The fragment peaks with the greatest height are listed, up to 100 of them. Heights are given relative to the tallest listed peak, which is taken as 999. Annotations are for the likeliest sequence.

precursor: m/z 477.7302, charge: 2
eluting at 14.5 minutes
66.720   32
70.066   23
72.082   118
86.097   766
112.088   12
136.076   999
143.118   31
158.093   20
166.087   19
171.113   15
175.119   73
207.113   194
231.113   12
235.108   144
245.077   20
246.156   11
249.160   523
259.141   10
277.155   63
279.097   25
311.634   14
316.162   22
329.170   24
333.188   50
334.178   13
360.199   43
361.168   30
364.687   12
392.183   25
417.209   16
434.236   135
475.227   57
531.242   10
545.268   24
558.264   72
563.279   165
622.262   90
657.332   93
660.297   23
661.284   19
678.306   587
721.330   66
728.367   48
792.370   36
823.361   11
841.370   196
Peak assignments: 175.119 y1+, 333.188 y3+, 434.236 y4+, 563.279 y5+, 678.306 y6+, 841.370 y7+, 277.155 b2+, 392.183 b3+, 158.093 y1-NH3+, 316.162 y3-NH3+, 417.209 y4-NH3+, 545.268 y5-H2O+, 660.297 y6-H2O+, 823.361 y7-H2O+, 661.284 b6-H2O+, 249.160 a2+, 245.077 internal DE, 279.097 internal YD, 86.097 imm. L/I, 112.088 imm. R-NH3, 136.076 imm. Y
Possible identities:
1. LYDETGTR (0.99)
Mods: none | Calculated monoisotopic mass: 953.4454 Da | Explained intensity: 76% | Backbone bonds with an ion: 6 of 7 | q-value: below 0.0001 | From protein: Aconitase (Pden_4567, A1BAT6) | Observed mass: 953.446 Da | Order taken from the database: G6-T7
Another precursor seems to contribute: YAVM(ox)DNAR, 2+, precursor 478.22. Ions: 235.108 b2+, 246.156 y2+, 334.178 b3+, 360.199 y3+, 475.227 y4+, 622.262 y5+, 721.330 y6+, 792.370 y7+

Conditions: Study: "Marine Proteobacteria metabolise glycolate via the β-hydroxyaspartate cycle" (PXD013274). Material from Paracoccus denitrificans PD1222 was analysed. Experimental condition: strain: PD1222; material: cells; time: mid-exponential phase; extract: SDS lysate, tryptic peptides (SP3). Protein cleavage by trypsin. Instrument used: Q Exactive.